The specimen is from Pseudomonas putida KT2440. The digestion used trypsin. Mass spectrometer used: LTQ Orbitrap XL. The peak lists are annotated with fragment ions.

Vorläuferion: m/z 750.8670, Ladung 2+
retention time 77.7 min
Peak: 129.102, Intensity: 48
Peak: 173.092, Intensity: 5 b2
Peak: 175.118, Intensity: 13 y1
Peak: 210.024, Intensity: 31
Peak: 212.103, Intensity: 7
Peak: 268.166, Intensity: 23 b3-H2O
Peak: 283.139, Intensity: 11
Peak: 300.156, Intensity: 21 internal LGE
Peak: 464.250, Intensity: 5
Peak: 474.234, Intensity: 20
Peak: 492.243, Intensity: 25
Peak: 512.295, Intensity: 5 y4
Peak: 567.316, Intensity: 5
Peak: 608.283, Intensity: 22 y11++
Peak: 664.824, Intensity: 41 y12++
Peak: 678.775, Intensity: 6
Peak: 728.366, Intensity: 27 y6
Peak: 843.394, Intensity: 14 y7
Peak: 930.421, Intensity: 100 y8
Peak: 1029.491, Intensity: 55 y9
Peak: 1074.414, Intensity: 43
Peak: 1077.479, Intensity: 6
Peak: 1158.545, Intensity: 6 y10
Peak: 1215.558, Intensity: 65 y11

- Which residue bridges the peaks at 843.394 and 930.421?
  The spacing comes out at 87.027. That corresponds to serine (S), residue mass 87.032.

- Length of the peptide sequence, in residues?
  A total of 14 residues.

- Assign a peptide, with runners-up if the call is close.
  - ATLGEVSN(deam)SEHSLR (0.99)